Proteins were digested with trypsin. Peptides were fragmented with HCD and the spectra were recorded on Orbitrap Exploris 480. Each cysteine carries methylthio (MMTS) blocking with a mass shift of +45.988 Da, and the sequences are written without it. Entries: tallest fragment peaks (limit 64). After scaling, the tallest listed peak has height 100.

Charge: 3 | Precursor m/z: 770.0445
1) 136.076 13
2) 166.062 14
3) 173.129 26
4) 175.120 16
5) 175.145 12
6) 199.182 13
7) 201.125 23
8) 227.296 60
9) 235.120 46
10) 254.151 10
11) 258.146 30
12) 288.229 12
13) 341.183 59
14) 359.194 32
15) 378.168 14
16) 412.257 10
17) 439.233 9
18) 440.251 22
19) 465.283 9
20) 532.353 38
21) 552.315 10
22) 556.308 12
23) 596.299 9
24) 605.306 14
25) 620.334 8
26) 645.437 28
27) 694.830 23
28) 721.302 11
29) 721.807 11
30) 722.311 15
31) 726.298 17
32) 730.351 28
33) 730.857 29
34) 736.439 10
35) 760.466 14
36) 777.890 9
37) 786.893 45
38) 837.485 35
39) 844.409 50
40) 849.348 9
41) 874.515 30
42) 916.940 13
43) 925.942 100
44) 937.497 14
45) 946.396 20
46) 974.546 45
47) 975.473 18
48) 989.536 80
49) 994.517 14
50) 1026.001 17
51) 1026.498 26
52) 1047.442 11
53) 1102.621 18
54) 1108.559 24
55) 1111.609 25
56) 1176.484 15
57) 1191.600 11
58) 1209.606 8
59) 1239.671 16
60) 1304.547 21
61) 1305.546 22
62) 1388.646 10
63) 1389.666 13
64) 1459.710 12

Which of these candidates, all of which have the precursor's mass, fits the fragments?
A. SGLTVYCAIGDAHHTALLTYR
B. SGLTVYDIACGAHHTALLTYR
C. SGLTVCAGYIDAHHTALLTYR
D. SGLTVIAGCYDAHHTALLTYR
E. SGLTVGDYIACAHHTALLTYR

B, that is, SGLTVYDIACGAHHTALLTYR. Match counts for b and y ions: 14 for A, 21 for B, 13 for C, 14 for D and 13 for E.

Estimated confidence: very high
Annotated peaks:
136.076  imm. Y
173.129  internal TV-CO
175.120  y1
201.125  internal TV
258.146  b3
341.183  b4-H2O
359.194  b4
378.168  internal VYD
439.233  y3
440.251  b5-H2O
552.315  y4
556.308  y9++
620.334  y11++
694.830  y12++
730.351  y13++
730.857  y13++ isotope
736.439  y6
777.890  y14-H2O++
786.893  y14++
837.485  y7
844.409  y15++
916.940  y16-H2O++
925.942  y16++
974.546  y8
975.473  y17++
1026.001  y18++
1026.498  y18++ isotope
1111.609  y9
1239.671  y11
1388.646  y12
1459.710  y13